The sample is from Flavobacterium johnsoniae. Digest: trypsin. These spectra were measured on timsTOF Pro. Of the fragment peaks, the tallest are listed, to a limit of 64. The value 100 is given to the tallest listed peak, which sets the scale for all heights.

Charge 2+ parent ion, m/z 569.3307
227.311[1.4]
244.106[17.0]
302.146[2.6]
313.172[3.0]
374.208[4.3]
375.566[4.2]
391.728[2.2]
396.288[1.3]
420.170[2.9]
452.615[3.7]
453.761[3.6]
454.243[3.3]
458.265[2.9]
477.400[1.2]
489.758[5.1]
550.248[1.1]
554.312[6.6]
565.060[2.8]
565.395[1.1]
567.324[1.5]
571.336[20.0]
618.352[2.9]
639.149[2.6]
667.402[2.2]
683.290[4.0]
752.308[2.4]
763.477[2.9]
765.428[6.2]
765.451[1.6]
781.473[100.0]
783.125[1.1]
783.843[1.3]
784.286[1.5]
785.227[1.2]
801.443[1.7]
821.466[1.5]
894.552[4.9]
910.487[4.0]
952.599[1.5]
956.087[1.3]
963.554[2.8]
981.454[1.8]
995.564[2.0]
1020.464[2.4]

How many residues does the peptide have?
Its length is 9 residues.

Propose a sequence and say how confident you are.
WGIPLPIWR - 0.95

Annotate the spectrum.
781.473 = y6 | 571.336 = y4 | 244.106 = b2 | 554.312 = y4-NH3 | 894.552 = y7 | 454.243 = b4 | 963.554 = b8 | 667.402 = y5-NH3 | 567.324 = b5

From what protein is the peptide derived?
Isoleucine--tRNA ligase (ileS, A0A1M5S454), residues 519 to 527.

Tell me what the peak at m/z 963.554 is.
The signal at m/z 963.554 is annotated b8: the first 8 residues (WGIPLPIW), charge 1+.

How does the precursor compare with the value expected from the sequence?
The theoretical m/z is 569.3320, which gives an error of -2.3 ppm.